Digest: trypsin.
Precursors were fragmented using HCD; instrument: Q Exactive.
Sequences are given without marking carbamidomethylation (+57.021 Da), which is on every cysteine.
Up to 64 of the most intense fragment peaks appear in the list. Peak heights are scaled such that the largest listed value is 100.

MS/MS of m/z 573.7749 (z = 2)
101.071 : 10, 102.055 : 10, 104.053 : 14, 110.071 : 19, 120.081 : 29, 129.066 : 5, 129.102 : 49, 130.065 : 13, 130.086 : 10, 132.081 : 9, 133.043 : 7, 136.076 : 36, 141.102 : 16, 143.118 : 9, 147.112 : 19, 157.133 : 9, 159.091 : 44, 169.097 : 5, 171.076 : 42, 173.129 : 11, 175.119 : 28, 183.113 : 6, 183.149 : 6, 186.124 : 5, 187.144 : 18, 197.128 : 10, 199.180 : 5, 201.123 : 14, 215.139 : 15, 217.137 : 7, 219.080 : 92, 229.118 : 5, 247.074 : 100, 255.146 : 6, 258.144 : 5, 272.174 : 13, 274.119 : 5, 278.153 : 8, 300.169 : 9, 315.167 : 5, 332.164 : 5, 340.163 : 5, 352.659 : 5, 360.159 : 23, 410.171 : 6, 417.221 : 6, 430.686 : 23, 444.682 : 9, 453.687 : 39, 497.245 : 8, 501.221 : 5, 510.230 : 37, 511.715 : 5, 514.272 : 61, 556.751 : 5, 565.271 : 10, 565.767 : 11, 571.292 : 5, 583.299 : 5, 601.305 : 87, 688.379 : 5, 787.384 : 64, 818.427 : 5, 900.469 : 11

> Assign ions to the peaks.
104.053,M immonium
159.091,W immonium
175.119,y1
219.080,a2
247.074,b2
272.174,int LW-CO
274.119,int WS
300.169,int LW
332.164,a3
340.163,int PGNA
360.159,b3
417.221,y4
497.245,y5-NH3
514.272,y5
583.299,y6-H2O
601.305,y6
787.384,y7
900.469,y8

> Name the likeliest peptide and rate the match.
DMLWSPGNAR
Reliability: 90%